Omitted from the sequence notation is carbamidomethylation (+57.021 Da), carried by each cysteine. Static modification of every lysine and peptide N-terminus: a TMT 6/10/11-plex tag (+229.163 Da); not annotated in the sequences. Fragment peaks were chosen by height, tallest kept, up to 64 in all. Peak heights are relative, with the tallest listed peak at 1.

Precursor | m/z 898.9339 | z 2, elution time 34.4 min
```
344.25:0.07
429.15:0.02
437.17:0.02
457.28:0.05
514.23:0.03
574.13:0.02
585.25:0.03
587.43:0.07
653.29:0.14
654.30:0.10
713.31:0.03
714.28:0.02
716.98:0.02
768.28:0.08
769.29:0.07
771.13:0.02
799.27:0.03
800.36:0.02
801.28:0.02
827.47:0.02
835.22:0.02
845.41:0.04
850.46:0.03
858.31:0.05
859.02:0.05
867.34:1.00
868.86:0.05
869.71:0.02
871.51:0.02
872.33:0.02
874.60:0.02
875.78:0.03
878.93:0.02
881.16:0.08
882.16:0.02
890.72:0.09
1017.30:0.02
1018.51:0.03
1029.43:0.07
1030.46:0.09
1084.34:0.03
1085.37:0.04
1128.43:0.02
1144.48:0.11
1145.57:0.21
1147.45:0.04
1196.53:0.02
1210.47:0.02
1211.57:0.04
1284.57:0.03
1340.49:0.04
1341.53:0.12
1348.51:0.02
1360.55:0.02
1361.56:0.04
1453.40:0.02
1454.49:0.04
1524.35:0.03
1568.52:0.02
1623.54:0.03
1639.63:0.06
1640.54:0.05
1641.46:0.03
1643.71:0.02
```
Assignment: NIGAQSNDDSEYVR (confidence 99%)
PTMs: only the fixed ones
Elemental formula: C71[13C]4H118N21[15N]O29
Share of listed intensity explained: 22%
Bond coverage: 8 of 13
Protein match: Cytochrome P450 4V2 (CYP4V2, A0A0B8RTT2)
Taxon: Sus scrofa
Neutral mass: 1795.853 Da
Order taken from the database: S6-D8, S10-E11, Y12-R14
Peak assignments:
```
344.25:0.07 b1
429.15:0.02 a2
437.17:0.02 y3
457.28:0.05 b2
514.23:0.03 b3
574.13:0.02 n/a
585.25:0.03 b4
587.43:0.07 n/a
653.29:0.14 y5
654.30:0.10 n/a
713.31:0.03 b5
714.28:0.02 n/a
716.98:0.02 n/a
768.28:0.08 y6
769.29:0.07 n/a
771.13:0.02 n/a
799.27:0.03 n/a
800.36:0.02 n/a
801.28:0.02 n/a
827.47:0.02 n/a
835.22:0.02 n/a
845.41:0.04 n/a
850.46:0.03 n/a
858.31:0.05 n/a
859.02:0.05 n/a
867.34:1.00 n/a
868.86:0.05 n/a
869.71:0.02 n/a
871.51:0.02 n/a
872.33:0.02 n/a
874.60:0.02 n/a
875.78:0.03 n/a
878.93:0.02 n/a
881.16:0.08 n/a
882.16:0.02 n/a
890.72:0.09 precursor-17^2
1017.30:0.02 n/a
1018.51:0.03 n/a
1029.43:0.07 b8
1030.46:0.09 n/a
1084.34:0.03 y9
1085.37:0.04 n/a
1128.43:0.02 n/a
1144.48:0.11 b9
1145.57:0.21 n/a
1147.45:0.04 n/a
1196.53:0.02 n/a
1210.47:0.02 n/a
1211.57:0.04 n/a
1284.57:0.03 n/a
1340.49:0.04 y12
1341.53:0.12 n/a
1348.51:0.02 n/a
1360.55:0.02 b11
1361.56:0.04 n/a
1453.40:0.02 n/a
1454.49:0.04 n/a
1524.35:0.03 n/a
1568.52:0.02 n/a
1623.54:0.03 n/a
1639.63:0.06 n/a
1640.54:0.05 n/a
1641.46:0.03 n/a
1643.71:0.02 n/a
```

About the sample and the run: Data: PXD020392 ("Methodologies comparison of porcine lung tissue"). Sampled organism(s): Sus scrofa domesticus. Sample details: material: lung tissue; tmt mix: control and hydrogen sulfide inhalation lung samples; fraction: fraction 4. Digestion: trypsin. Setup: Orbitrap Fusion Lumos, CID. MS2 resolution: low (0.5 m/z tolerance).